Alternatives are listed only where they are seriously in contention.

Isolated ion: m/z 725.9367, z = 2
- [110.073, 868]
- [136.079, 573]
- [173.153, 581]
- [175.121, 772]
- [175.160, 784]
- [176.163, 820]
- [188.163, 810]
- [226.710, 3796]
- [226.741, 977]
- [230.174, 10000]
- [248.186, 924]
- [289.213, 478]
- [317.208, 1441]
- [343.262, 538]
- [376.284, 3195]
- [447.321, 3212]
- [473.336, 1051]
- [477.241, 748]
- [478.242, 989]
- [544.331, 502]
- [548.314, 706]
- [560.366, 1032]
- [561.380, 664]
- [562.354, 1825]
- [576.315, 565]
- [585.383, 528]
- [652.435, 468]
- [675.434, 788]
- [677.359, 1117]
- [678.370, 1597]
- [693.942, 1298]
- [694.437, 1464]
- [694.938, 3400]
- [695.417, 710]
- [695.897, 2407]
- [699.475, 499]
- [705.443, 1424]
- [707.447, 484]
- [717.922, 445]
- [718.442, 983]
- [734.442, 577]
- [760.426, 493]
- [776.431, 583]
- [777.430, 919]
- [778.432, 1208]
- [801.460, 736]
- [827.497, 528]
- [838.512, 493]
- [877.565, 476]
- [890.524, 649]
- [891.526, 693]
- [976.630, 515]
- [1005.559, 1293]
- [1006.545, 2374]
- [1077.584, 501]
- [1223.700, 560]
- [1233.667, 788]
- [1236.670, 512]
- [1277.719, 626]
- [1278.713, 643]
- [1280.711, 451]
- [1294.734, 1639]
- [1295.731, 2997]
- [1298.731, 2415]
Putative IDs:
  [TMT6plex]-SC[Carbamidomethyl]VTVIDAK[TMT6plex], probability 99%
PTMs: a TMT 6/10/11-plex tag on the N-terminus, carbamidomethylation on C2 and a TMT 6/10/11-plex tag on K9 | Calculated mass: 1449.8267 Da | Bonds covered: 8 of 8
Peak annotations: cleaved tag = 230.174; a1+ = 289.213; b1+ = 317.208; y1+ = 376.284; y2+ = 447.321; b2+ = 477.241; y3-H2O+ = 544.331; a3+ = 548.314; y3+ = 562.354; b3+ = 576.315; y4+ = 675.434; b4+ = 677.359; b5+ = 776.431

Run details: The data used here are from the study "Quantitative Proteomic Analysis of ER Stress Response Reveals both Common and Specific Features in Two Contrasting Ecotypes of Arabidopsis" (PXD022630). Species: Arabidopsis thaliana. Sample conditions: material: whole seedlings. Protease: trypsin. Note that the data were acquired on Q Exactive with HCD fragmentation.